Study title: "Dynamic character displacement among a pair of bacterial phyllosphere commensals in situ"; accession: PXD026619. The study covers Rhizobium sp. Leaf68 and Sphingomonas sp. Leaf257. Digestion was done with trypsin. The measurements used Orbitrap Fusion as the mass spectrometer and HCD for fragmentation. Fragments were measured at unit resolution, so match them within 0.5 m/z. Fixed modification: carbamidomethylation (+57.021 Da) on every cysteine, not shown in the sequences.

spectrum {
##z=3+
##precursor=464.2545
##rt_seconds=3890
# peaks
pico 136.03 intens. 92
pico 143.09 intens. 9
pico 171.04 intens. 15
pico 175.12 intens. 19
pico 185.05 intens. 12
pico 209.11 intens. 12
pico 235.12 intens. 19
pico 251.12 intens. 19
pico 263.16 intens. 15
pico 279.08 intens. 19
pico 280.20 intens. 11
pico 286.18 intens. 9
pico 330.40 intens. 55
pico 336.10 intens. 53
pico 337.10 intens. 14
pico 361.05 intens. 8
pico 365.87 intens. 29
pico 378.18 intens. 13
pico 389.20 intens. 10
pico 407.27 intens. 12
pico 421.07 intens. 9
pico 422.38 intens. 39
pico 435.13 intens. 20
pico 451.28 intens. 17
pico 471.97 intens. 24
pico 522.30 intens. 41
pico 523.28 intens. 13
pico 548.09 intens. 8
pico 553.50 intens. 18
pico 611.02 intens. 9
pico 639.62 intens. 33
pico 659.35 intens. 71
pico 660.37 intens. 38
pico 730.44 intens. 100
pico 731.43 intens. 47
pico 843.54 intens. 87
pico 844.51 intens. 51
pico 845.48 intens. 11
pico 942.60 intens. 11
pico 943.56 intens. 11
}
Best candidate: IGDYVLAHAYLR
Match probability: 99%
Alternatives: none
Modified residues: none; Chemical formula: C65H99N17O17; Precursor error: +0.9 ppm; Matched intensity: 78%; Bond coverage: 10 of 11; Order taken from the database: Y10-L11
Peak labels:
imm Y	136.03
a2	143.09
b2	171.04
y1	175.12
b3	286.18
y5(2+)	330.40
y6(2+)	365.87
y7(2+)	422.38
b8(2+)	435.13
y3	451.28
y8(2+)	471.97
y4	522.30
y4 M+1	523.28
b5	548.09
y9(2+)	553.50
y10(2+)	611.02
y11(2+)	639.62
y5	659.35
y5 M+1	660.37
y6	730.44
y6 M+1	731.43
y7	843.54
y7 M+1	844.51
y8	942.60